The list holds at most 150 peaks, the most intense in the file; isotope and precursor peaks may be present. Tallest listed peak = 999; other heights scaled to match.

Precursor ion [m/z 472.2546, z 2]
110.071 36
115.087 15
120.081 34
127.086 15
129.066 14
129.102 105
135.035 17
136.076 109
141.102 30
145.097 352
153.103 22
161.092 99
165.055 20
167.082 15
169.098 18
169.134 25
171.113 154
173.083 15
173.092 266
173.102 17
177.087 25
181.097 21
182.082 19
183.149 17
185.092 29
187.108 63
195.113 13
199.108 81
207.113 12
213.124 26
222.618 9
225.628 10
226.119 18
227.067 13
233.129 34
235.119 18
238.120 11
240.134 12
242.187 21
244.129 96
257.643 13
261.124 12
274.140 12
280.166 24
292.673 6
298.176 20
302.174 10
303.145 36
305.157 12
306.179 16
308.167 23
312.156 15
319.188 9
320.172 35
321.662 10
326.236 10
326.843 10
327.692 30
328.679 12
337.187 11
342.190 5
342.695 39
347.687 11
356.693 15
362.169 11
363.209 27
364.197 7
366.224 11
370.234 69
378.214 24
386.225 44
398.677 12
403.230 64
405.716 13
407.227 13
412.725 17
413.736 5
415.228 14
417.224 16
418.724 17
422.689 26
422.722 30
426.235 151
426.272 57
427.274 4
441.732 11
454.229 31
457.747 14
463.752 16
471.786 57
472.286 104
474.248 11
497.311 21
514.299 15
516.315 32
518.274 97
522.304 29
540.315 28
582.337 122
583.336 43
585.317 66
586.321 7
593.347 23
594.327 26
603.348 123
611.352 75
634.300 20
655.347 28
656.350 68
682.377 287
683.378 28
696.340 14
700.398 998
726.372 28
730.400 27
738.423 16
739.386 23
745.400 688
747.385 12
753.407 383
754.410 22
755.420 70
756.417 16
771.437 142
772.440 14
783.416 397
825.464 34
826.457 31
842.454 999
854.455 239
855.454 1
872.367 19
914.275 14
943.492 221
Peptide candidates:
1. TPYRPPAAA 99%
Theoretical neutral mass: 942.4923 Da
Precursor mass error: +2.5 ppm
Organism: Homo sapiens
Residues the ladder does not order: none
Explained peaks:
* 161.092 = y2 +AA
* 426.235 = y5 +PPA
* 582.337 = y6 +R
* 745.400 = y7 +Y
* 842.454 = y8 +P
* 199.108 = b2 +TP
* 362.169 = b3 +Y
* 518.274 = b4 +R
* 308.167 = b5²⁺ +P
* 356.693 = b6²⁺ +P
* 783.416 = b7 +A
* 854.455 = b8 +A
* 181.097 = b2-H2O
* 347.687 = b6-H2O²⁺
* 418.724 = b8-H2O²⁺
* 171.113 = a2
* 755.420 = a7
* 826.457 = a8
* 240.134 = internal-PAA
* 337.187 = internal-PPAA
* 417.224 = internal-PYR
* 136.076 = immonium Y
* 583.336 = y6 13C
* 855.454 = b8 13C
Likely interfering peptide: TAAPSLKNAA/2 at m/z 472.26, with b2 173.092, b3 244.129, y4 403.230, y5 516.315, y6 603.348, y7 700.398, y8 771.437

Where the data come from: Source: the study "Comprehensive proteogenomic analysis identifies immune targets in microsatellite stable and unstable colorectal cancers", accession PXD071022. The specimen is from Homo sapiens. The analysis was done without digesting the sample with a protease. Acquisition was done on Orbitrap Ascend.